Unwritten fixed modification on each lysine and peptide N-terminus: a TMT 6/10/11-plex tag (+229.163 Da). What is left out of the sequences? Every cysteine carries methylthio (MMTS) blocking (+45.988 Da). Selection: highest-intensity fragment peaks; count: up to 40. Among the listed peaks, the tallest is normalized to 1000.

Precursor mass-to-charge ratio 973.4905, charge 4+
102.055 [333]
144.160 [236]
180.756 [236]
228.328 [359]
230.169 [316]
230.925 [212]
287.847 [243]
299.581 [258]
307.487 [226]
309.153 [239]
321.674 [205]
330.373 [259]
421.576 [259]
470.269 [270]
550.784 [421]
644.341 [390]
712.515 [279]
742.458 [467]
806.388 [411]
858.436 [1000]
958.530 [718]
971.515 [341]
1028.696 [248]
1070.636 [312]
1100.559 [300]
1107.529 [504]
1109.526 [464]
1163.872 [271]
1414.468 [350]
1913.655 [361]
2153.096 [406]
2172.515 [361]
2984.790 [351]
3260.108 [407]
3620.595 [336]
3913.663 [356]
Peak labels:
102.055	imm. E
230.169	intact tag
470.269	y4-NH3
644.341	b4
742.458	y7
858.436	b6
958.530	y9
971.515	b7
1100.559	b8
1107.529	y10
Sequence: LADDVDLEQVANETHGHVGADLAALCSEAALQAIR
Probability correct: 0.60
Measured neutral mass: 3889.933 Da

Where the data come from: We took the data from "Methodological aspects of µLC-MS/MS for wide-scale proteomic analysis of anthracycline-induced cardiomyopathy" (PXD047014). The biological source of the sample is Oryctolagus cuniculus. Sample details: strain: New Zealand White; material: left ventricular myocardium; tmt channels: daunorubicin-treated and saline control, 3 animals each. The digestion used trypsin. MS instrument: Q Exactive | fragmentation: HCD.